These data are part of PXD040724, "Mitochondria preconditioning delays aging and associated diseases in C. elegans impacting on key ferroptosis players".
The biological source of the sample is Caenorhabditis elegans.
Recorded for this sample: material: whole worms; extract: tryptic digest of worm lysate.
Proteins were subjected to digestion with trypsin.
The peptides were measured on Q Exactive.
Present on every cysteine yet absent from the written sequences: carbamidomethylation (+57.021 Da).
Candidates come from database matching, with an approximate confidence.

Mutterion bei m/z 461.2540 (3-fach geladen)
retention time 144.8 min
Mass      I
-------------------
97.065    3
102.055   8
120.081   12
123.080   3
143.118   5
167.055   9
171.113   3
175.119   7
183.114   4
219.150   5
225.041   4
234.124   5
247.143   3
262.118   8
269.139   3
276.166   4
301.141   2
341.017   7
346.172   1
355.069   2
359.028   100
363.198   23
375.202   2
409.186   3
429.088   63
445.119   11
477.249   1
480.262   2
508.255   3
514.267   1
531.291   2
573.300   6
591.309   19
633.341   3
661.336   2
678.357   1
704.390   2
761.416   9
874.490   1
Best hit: VFNFLGLEVSTR
Conf.: 0.99
Modified residues: none | Formula: C64H100N16O18 | Calculated mass: 1380.7402 Da | Precursor mass error: +0.0 ppm | Precursor neutral mass: 1380.740 Da
Assigned peaks:
y3 363.198
y5 591.309
imm(F) 120.081
y7 761.416
imm(E) 102.055
y1 175.119
y5-H2O 573.300
a2 219.150
y2 276.166
b4 508.255
internal-FNF 409.186
b2 247.143
b6-NH3 661.336
a4 480.262
internal-NFL 375.202
y6 704.390
b6 678.357
y8 874.490
y3-NH3 346.172